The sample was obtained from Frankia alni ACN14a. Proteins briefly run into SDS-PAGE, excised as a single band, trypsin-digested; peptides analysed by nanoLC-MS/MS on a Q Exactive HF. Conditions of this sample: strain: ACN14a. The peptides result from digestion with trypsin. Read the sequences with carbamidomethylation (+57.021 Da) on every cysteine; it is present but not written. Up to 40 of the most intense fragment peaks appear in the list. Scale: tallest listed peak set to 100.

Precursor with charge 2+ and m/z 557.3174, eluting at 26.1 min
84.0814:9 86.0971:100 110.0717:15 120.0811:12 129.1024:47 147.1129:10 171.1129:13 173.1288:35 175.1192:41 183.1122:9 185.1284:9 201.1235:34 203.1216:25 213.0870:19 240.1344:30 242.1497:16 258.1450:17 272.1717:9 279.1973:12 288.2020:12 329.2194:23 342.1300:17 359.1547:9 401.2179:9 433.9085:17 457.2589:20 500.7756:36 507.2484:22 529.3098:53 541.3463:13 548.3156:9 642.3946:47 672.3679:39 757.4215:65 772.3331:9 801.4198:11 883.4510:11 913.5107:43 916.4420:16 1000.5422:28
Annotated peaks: 147.1129 (y1); 529.3098 (y4); 642.3946 (y5); 757.4215 (y6); 913.5107 (y8); 457.2589 (y8^2); 1000.5422 (y9); 500.7756 (y9^2); 201.1235 (b2); 258.1450 (b3); 129.1024 (y1-H2O); 183.1122 (b2-H2O); 240.1344 (b3-H2O); 173.1288 (a2); 548.3156 (prec-H2O^2); 359.1547 (int(SGVD)); 84.0814 (Imm-K-NH3); 86.0971 (Imm-L/I)
First choice: LSGVDLPREK
Posterior probability: 99%
Competing matches: none
Elemental formula: C48H84N14O16
Calculated mass: 1112.6190 Da
Precursor error: +1.1 ppm
Intensity explained: 62%
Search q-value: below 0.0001
Protein: Small ribosomal subunit protein uS13 (rpsM, Q0RRP6)
Residues: 4-13
Species: Frankia alni
Observed mass: 1112.620 Da
Order taken from the database: P7-E9